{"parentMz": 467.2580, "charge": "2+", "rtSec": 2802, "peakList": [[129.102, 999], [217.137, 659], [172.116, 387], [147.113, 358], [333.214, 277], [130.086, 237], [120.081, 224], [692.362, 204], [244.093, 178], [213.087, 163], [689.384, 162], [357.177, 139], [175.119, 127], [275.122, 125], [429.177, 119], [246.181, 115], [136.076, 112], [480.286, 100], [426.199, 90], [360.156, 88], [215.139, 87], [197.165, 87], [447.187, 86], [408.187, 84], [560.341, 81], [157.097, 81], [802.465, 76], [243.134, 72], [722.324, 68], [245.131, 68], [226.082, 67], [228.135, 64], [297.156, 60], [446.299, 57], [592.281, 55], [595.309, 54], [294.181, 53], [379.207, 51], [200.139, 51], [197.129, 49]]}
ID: MLENISVK
Confidence: secure, 99%
Mods: none | Molecular formula: C40H72N10O13S | Error: +1.4 ppm | Matched intensity: 53% | Bonds covered: 7 of 7 | Protein: DNA repair protein RecN (recN, Q73N55) | Residues: 1-8
Peaks accounted for:
129.102,y1-H2O
130.086,y1-NH3
147.113,y1
215.139,y4-NH3++
217.137,a2
245.131,b2
246.181,y2
333.214,y3
357.177,LEN internal
446.299,y4
560.341,y5
689.384,y6
802.465,y7

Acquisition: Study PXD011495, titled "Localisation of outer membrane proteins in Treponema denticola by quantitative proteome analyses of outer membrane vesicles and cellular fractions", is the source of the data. Sample species: Treponema denticola ATCC 35405. Experimental condition: strain: ATCC 35405. Digestion enzyme: trypsin. Spectra were acquired by HCD fragmentation; the instrument was Q Exactive.